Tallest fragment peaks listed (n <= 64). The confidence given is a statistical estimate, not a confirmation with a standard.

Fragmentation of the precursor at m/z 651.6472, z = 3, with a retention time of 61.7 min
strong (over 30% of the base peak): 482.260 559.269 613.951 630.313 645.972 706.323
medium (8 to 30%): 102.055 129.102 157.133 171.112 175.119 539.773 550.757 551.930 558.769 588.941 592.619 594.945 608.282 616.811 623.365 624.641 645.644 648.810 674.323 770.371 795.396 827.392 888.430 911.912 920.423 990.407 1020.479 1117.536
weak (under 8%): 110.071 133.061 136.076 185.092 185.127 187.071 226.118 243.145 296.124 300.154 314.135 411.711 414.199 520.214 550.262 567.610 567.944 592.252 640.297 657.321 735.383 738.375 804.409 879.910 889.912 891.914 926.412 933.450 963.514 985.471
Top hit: IGENKDAM[+15.9949]DGWFRLER [confident]
Modified residues: oxidation on M8
Theoretical neutral mass: 1951.9210 Da
Error: -0.7 ppm
Share of listed intensity explained: 64%
Backbone bonds with an ion: 9 of 15
Interpreted peaks:
102.055  E immonium
171.112  b2+
175.119  y1+
300.154  b3+
414.199  b4+
482.260  y7++
539.773  y8++
551.930  y13+++
594.945  y14+++
613.951  y15+++
616.811  y10-CH4SO++
630.313  prec-CH4SO+++
640.297  b6-NH3+
645.644  prec-H2O+++
645.972  prec-NH3+++
648.810  y10++
657.321  b6+
674.323  y11-CH4SO++
706.323  y11++
738.375  y12-CH4SO++
770.371  y12++
795.396  y13-CH4SO++
827.392  y13++
888.430  y15-CH4SO++
889.912  b15++
891.914  y14++
911.912  y15-NH3++
920.423  y15++
963.514  y7+

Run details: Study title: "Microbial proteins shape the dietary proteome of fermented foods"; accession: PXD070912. Sample conditions: material: tempeh; extract: SDS lysate, S-Trap tryptic peptides. The digest was prepared with trypsin. Mass spectrometer Orbitrap Exploris 480, fragmentation HCD.